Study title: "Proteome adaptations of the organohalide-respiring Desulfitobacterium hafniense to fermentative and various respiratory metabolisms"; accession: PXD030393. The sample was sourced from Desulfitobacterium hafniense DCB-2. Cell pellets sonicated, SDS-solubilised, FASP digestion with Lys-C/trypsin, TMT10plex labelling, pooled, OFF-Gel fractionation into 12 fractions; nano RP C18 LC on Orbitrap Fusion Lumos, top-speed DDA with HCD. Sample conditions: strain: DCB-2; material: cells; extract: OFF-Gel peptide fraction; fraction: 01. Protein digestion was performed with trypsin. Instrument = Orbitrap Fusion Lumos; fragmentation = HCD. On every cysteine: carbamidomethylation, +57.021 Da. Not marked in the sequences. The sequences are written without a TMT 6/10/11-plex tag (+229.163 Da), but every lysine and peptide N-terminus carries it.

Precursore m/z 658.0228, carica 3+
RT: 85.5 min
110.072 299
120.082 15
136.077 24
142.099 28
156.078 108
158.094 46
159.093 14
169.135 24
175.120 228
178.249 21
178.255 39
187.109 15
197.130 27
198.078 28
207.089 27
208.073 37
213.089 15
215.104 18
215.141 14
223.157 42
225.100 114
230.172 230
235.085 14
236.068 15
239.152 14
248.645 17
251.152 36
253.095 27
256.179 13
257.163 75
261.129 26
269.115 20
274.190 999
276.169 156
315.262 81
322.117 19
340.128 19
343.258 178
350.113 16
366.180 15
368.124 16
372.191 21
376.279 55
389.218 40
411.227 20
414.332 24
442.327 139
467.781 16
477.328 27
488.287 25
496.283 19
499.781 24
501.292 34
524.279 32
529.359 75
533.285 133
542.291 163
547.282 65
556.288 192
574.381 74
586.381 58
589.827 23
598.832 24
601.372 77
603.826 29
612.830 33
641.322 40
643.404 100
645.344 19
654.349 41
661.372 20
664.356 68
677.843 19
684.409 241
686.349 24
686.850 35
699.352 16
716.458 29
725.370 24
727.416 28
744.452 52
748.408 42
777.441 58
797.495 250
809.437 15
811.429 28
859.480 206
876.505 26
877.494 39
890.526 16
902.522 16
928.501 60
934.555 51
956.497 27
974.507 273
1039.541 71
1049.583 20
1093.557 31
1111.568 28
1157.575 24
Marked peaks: y1 (175.120), y2 (274.190), y3 (389.218), y4 (488.287), y5 (601.372), y6 (748.408), y8++ (499.781), b1 (343.258), b2 (442.327), b3 (529.359), b4 (586.381), b5 (643.404), b6 (744.452), b7 (859.480), b8 (974.507), b9 (1111.568), b9++ (556.288), b10++ (612.830), b11++ (686.349), y1-NH3 (158.094), y2-H2O (256.179), y2-NH3 (257.163), y3-NH3 (372.191), y6-CH4SO (684.409), y7-CH4SO (797.495), y8-CH4SO (934.555), y8-CH4SO++ (467.781), y9-CH4SO (1049.583), b8-H2O (956.497), b9-H2O (1093.557), b9-H2O++ (547.282), b10-H2O++ (603.826), a1 (315.262), a2 (414.332), a6 (716.458), int VS (187.109), int VD (215.104), int HL-CO (223.157), int N[Deamidated]H-CO (225.100), int HL (251.152), int N[Deamidated]H (253.095), int LM[Oxidation] (261.129), int N[Deamidated]HL (366.180), int DN[Deamidated]H (368.124), imm. H (110.072), cleaved tag (230.172), b11++ iso1 (686.850)
Possible sequences:
#1 IVSGGTDN[Deamidated]HLM[Oxidation]LVDVR | 99%
Modifications: deamidation on N8 and oxidation on M11
Molecular formula: C81[13C]4H143N22[15N]O28S
Calculated monoisotopic mass: 1971.0298 Da
Mass error: +8.5 ppm
Intensity explained: 71%
Protein: Serine hydroxymethyltransferase (glyA, B8FZ69)
Protein positions: 307-322
Order not shown by the fragments: none